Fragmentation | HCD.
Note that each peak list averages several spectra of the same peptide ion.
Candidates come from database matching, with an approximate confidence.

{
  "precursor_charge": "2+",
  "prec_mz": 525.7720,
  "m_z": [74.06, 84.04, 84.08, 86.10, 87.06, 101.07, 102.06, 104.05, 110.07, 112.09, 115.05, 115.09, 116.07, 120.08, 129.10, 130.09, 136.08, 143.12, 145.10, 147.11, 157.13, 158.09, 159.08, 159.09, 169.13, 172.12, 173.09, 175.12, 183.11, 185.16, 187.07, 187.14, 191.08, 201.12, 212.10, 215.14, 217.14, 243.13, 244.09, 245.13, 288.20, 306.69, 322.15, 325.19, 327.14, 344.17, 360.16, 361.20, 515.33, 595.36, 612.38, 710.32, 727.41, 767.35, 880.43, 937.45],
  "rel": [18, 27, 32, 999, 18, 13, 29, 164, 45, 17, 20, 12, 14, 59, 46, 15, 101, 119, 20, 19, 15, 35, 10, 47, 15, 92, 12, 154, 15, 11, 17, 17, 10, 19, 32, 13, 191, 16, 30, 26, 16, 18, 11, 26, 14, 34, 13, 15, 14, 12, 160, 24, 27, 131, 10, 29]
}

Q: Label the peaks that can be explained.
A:
| m/z | ion |
|---|---|
| 175.12 | y1 +R |
| 361.20 | y2 +W |
| 710.32 | y5 +GEY |
| 767.35 | y6 +G |
| 880.43 | y7 +I |
| 937.45 | y8 +G |
| 158.09 | y1-NH3 |
| 344.17 | y2-NH3 |
| 143.12 | a2 |
| 87.06 | internal-GG-CO |
| 115.05 | internal-GG |
| 159.08 | internal-GE-CO |
| 187.07 | internal-GE |
| 244.09 | internal-GGE |
| 84.04 | Imm-E-H2O |
| 86.10 | Imm-L/I |
| 102.06 | Imm-E |
| 112.09 | Imm-R-NH3 |
| 136.08 | Imm-Y |
| 159.09 | Imm-W |

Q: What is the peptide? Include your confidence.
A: LGIGGEYWR 0.99